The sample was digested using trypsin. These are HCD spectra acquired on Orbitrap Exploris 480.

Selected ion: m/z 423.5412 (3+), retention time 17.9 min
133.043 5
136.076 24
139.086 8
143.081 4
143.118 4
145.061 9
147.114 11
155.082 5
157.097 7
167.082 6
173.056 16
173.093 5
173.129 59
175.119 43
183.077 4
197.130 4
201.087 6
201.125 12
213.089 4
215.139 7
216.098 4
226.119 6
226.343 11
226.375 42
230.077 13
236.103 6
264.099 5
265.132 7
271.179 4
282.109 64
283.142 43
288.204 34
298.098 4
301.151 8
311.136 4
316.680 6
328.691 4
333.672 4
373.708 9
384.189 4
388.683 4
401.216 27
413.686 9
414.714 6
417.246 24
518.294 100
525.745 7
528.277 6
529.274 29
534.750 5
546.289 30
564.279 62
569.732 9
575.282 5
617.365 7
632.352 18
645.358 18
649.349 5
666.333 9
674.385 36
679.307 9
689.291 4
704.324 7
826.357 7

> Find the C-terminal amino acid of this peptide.
Arginine, R.

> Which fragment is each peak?
C(cam) immonium at 133.043 | a2 at 173.129 | y1 at 175.119 | b2 at 201.125 | y5^2 at 333.672 | y6^2 at 413.686 | y8-18^2 at 525.745 | y4 at 529.274 | y8^2 at 534.750 | y5 at 666.333 | y6 at 826.357

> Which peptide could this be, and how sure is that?
#1 SLEIC[+57.0215]HPQER [highly likely]

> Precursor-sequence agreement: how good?
The theoretical value, m/z 423.5399, yields a relative error of +3.0 ppm.